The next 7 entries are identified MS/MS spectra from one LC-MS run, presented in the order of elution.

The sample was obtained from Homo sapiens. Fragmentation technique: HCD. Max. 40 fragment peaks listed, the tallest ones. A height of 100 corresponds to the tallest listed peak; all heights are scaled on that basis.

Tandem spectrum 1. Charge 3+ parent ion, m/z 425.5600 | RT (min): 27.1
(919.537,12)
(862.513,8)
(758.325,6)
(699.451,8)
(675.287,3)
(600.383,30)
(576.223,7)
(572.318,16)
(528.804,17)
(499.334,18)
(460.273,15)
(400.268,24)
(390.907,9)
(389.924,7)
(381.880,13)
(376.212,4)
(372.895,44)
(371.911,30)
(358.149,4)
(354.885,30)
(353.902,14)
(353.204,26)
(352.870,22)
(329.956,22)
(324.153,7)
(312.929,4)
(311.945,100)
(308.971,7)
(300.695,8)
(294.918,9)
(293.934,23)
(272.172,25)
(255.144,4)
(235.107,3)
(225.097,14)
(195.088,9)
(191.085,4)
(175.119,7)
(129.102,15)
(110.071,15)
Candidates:
- MSHGYVTVKPR (secure)
Mods: none
Chemical formula: C56H91N17O15S
Calculated mass: 1273.6601 Da
Error: -1.5 ppm
Bonds covered: 10 of 10
Protein match: Bifunctional epoxide hydrolase 2 (EPHX2, P34913)
Taxon: Homo sapiens
Residues the ladder does not order: none
Peak annotations:
(919.537,12) y8
(862.513,8) y7
(758.325,6) b7-H2O
(699.451,8) y6
(675.287,3) b6
(600.383,30) y5
(576.223,7) b5
(572.318,16) y10²⁺
(528.804,17) y9²⁺
(499.334,18) y4
(460.273,15) y8²⁺
(400.268,24) y3
(390.907,9) ?
(389.924,7) ?
(381.880,13) y10³⁺
(376.212,4) ?
(372.895,44) ?
(371.911,30) ?
(358.149,4) int(HGY)
(354.885,30) ?
(353.902,14) ?
(353.204,26) y9³⁺+i
(352.870,22) y9³⁺
(329.956,22) ?
(324.153,7) ?
(312.929,4) ?
(311.945,100) ?
(308.971,7) ?
(300.695,8) y5²⁺
(294.918,9) ?
(293.934,23) ?
(272.172,25) y2
(255.144,4) y2-NH3
(235.107,3) ?
(225.097,14) ?
(195.088,9) ?
(191.085,4) a2
(175.119,7) y1
(129.102,15) ?
(110.071,15) imm(H)

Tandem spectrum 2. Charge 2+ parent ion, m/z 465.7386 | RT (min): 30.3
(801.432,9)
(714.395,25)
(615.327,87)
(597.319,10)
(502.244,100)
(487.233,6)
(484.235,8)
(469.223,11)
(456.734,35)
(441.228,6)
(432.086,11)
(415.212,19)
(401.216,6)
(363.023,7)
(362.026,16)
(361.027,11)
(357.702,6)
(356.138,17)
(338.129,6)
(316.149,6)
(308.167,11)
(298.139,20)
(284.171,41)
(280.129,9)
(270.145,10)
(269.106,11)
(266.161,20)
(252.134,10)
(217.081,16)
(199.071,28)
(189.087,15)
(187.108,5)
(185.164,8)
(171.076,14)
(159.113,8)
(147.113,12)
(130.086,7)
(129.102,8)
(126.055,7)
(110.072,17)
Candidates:
- ESVLSMHK (secure)
Mods: none
Chemical formula: C39H67N11O13S
Calculated mass: 929.4641 Da
Error: -1.5 ppm
Bonds covered: 7 of 7
Protein match: Bifunctional epoxide hydrolase 2 (EPHX2, P34913)
Taxon: Homo sapiens
Residues the ladder does not order: none
Peak annotations:
(801.432,9) y7
(714.395,25) y6
(615.327,87) y5
(597.319,10) y5-H2O
(502.244,100) y4
(487.233,6) ?
(484.235,8) y4-H2O
(469.223,11) int(LSMH)
(456.734,35) precursor-H2O²⁺
(441.228,6) ?
(432.086,11) ?
(415.212,19) y3
(401.216,6) y7²⁺
(363.023,7) ?
(362.026,16) ?
(361.027,11) ?
(357.702,6) y6²⁺
(356.138,17) int(SMH)
(338.129,6) int(SMH-H2O)
(316.149,6) b3
(308.167,11) y5²⁺
(298.139,20) b3-H2O
(284.171,41) y2
(280.129,9) ?
(270.145,10) ?
(269.106,11) int(MH)
(266.161,20) y2-H2O
(252.134,10) ?
(217.081,16) b2
(199.071,28) b2-H2O
(189.087,15) a2
(187.108,5) int(SV)
(185.164,8) ?
(171.076,14) ?
(159.113,8) int(SV-CO)
(147.113,12) y1
(130.086,7) y1-NH3
(129.102,8) y1-H2O
(126.055,7) ?
(110.072,17) imm(H)

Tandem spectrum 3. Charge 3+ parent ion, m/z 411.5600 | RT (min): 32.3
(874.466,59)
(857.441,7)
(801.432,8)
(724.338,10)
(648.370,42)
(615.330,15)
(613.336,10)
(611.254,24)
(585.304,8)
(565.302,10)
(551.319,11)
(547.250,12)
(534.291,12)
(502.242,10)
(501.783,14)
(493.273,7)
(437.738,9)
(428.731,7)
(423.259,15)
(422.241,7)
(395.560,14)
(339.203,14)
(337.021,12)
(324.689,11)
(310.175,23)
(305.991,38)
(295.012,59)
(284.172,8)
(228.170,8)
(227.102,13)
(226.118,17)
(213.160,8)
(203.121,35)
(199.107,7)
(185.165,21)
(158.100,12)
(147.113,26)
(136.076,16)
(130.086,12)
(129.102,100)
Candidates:
- MVKPEPQIYK (secure)
Mods: none
Chemical formula: C57H93N13O15S
Calculated mass: 1231.6635 Da
Error: -4.3 ppm
Bonds covered: 7 of 9
Protein match: Bifunctional epoxide hydrolase 2 (EPHX2, P34913)
Taxon: Homo sapiens
Residues the ladder does not order: M1-V2, P4-E5
Peak annotations:
(874.466,59) y7
(857.441,7) y7-NH3
(801.432,8) ?
(724.338,10) ?
(648.370,42) y5
(615.330,15) ?
(613.336,10) ?
(611.254,24) ?
(585.304,8) b5
(565.302,10) ?
(551.319,11) y4
(547.250,12) ?
(534.291,12) y4-NH3
(502.242,10) ?
(501.783,14) y8²⁺
(493.273,7) y8-NH3²⁺
(437.738,9) y7²⁺
(428.731,7) y7-H2O²⁺
(423.259,15) y3
(422.241,7) ?
(395.560,14) ?
(339.203,14) int(PQI)
(337.021,12) ?
(324.689,11) y5²⁺
(310.175,23) y2
(305.991,38) ?
(295.012,59) ?
(284.172,8) ?
(228.170,8) int(VK)
(227.102,13) int(PE)
(226.118,17) int(PQ)
(213.160,8) ?
(203.121,35) a2
(199.107,7) int(PE-CO)
(185.165,21) ?
(158.100,12) ?
(147.113,26) y1
(136.076,16) imm(Y)
(130.086,12) y1-NH3
(129.102,100) y1-H2O

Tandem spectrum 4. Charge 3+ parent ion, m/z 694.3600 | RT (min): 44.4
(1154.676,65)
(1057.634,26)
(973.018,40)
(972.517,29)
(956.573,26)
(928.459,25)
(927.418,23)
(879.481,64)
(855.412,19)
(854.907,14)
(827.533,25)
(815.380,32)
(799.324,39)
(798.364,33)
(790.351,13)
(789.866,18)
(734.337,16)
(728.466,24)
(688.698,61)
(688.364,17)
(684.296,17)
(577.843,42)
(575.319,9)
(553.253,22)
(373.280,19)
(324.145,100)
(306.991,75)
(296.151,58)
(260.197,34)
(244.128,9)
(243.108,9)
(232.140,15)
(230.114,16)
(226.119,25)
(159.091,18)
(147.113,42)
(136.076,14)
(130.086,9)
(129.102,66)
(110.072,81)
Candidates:
- HWTQMDKPTEVNQILIK (probable)
Mods: none
Chemical formula: C93H149N25O27S
Calculated mass: 2080.0775 Da
Error: -9.3 ppm
Bonds covered: 15 of 16
Protein match: Bifunctional epoxide hydrolase 2 (EPHX2, P34913)
Taxon: Homo sapiens
Residues the ladder does not order: T3-Q4
Peak annotations:
(1154.676,65) y10
(1057.634,26) y9
(973.018,40) y16²⁺+i
(972.517,29) y16²⁺
(956.573,26) y8
(928.459,25) ?
(927.418,23) b7
(879.481,64) y15²⁺
(855.412,19) b14²⁺+i
(854.907,14) b14²⁺
(827.533,25) y7
(815.380,32) ?
(799.324,39) b6
(798.364,33) b13²⁺
(790.351,13) ?
(789.866,18) ?
(734.337,16) b12²⁺
(728.466,24) y6
(688.698,61) ?
(688.364,17) precursor-H2O³⁺
(684.296,17) b5
(577.843,42) y10²⁺
(575.319,9) ?
(553.253,22) b4
(373.280,19) y3
(324.145,100) b2
(306.991,75) ?
(296.151,58) a2
(260.197,34) y2
(244.128,9) int(DK)
(243.108,9) int(NQ)
(232.140,15) ?
(230.114,16) int(TQ)
(226.119,25) ?
(159.091,18) imm(W)
(147.113,42) y1
(136.076,14) ?
(130.086,9) y1-NH3
(129.102,66) y1-H2O
(110.072,81) imm(H)

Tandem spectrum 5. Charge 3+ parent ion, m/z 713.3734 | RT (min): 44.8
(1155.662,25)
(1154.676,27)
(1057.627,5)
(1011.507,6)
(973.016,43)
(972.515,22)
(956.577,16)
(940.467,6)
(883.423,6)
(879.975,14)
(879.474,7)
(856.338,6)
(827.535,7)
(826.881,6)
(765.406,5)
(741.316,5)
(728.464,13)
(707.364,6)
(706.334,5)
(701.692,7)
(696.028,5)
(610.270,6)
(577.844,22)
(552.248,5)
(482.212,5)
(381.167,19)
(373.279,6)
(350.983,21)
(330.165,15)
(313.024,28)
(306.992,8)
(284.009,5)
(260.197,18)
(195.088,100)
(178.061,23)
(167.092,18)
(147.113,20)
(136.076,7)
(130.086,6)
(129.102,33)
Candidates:
- GHWTQMDKPTEVNQILIK (secure)
Mods: none
Chemical formula: C95H152N26O28S
Calculated mass: 2137.0990 Da
Error: -0.3 ppm
Bonds covered: 15 of 17
Protein match: Bifunctional epoxide hydrolase 2 (EPHX2, P34913)
Taxon: Homo sapiens
Residues the ladder does not order: G1-H2, N13-Q14
Peak annotations:
(1155.662,25) ?
(1154.676,27) y10
(1057.627,5) y9
(1011.507,6) ?
(973.016,43) y16²⁺+i
(972.515,22) y16²⁺
(956.577,16) y8
(940.467,6) ?
(883.423,6) b15²⁺
(879.975,14) y15²⁺+i
(879.474,7) y15²⁺
(856.338,6) b7
(827.535,7) y7
(826.881,6) b14²⁺
(765.406,5) ?
(741.316,5) b6
(728.464,13) y6
(707.364,6) precursor-H2O³⁺
(706.334,5) ?
(701.692,7) ?
(696.028,5) ?
(610.270,6) b5
(577.844,22) y10²⁺
(552.248,5) ?
(482.212,5) b4
(381.167,19) b3
(373.279,6) y3
(350.983,21) ?
(330.165,15) int(TEV)
(313.024,28) ?
(306.992,8) ?
(284.009,5) ?
(260.197,18) y2
(195.088,100) b2
(178.061,23) ?
(167.092,18) a2
(147.113,20) y1
(136.076,7) ?
(130.086,6) y1-NH3
(129.102,33) y1-H2O

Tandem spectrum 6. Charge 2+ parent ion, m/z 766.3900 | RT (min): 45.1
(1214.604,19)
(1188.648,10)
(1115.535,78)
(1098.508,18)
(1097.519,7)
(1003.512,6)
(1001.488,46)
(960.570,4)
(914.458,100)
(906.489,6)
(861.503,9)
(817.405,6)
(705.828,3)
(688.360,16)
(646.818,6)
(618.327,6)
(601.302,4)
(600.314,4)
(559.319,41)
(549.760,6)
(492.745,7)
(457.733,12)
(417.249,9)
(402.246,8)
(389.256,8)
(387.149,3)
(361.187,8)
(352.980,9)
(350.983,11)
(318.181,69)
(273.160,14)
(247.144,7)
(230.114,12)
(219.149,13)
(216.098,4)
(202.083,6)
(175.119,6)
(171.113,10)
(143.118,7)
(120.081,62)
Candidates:
- GLFVNSPEEPSLSR (secure)
Mods: none
Chemical formula: C67H106N18O23
Calculated mass: 1530.7678 Da
Error: -1.5 ppm
Bonds covered: 9 of 13
Protein match: Bifunctional epoxide hydrolase 2 (EPHX2, P34913)
Taxon: Homo sapiens
Residues the ladder does not order: G1-L2, P10-S13
Peak annotations:
(1214.604,19) y11
(1188.648,10) ?
(1115.535,78) y10
(1098.508,18) y10-NH3
(1097.519,7) y10-H2O
(1003.512,6) ?
(1001.488,46) y9
(960.570,4) ?
(914.458,100) y8
(906.489,6) ?
(861.503,9) ?
(817.405,6) y7
(705.828,3) ?
(688.360,16) y6
(646.818,6) ?
(618.327,6) b6
(601.302,4) b6-NH3
(600.314,4) b6-H2O
(559.319,41) y5
(549.760,6) y10-NH3²⁺
(492.745,7) ?
(457.733,12) y8²⁺
(417.249,9) b4
(402.246,8) ?
(389.256,8) a4
(387.149,3) ?
(361.187,8) int(FVN)
(352.980,9) ?
(350.983,11) ?
(318.181,69) b3
(273.160,14) ?
(247.144,7) int(FV)
(230.114,12) ?
(219.149,13) int(FV-CO)
(216.098,4) ?
(202.083,6) int(NS)
(175.119,6) y1
(171.113,10) b2
(143.118,7) a2
(120.081,62) imm(F)

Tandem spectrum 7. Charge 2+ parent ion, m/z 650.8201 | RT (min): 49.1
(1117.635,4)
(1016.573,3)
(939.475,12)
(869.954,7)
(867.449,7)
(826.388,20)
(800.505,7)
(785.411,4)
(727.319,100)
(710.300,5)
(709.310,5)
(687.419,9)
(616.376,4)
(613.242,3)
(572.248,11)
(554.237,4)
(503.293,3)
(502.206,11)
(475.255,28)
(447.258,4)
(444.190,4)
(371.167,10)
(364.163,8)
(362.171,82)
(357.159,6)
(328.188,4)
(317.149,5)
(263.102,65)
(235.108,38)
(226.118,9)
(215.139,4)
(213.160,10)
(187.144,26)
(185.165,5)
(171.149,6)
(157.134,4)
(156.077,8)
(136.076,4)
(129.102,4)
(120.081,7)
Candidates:
- DFVLVPQMSQH (secure)
Mods: none
Chemical formula: C58H89N15O17S
Calculated mass: 1299.6282 Da
Error: -1.9 ppm
Bonds covered: 7 of 10
Protein match: Bifunctional epoxide hydrolase 2 (EPHX2, P34913)
Taxon: Homo sapiens
Residues the ladder does not order: D1-F2, P6-Q7, S9-Q10
Peak annotations:
(1117.635,4) ?
(1016.573,3) ?
(939.475,12) y8
(869.954,7) ?
(867.449,7) ?
(826.388,20) y7
(800.505,7) ?
(785.411,4) ?
(727.319,100) y6
(710.300,5) ?
(709.310,5) y6-H2O
(687.419,9) ?
(616.376,4) ?
(613.242,3) y5-NH3
(572.248,11) int(PQMSQ)
(554.237,4) ?
(503.293,3) ?
(502.206,11) y4
(475.255,28) b4
(447.258,4) a4
(444.190,4) int(PQMS)
(371.167,10) y3
(364.163,8) y6²⁺
(362.171,82) b3
(357.159,6) int(PQM)
(328.188,4) ?
(317.149,5) ?
(263.102,65) b2
(235.108,38) a2
(226.118,9) int(PQ)
(215.139,4) ?
(213.160,10) int(VL)
(187.144,26) ?
(185.165,5) int(VL-CO)
(171.149,6) ?
(157.134,4) ?
(156.077,8) y1
(136.076,4) ?
(129.102,4) ?
(120.081,7) imm(F)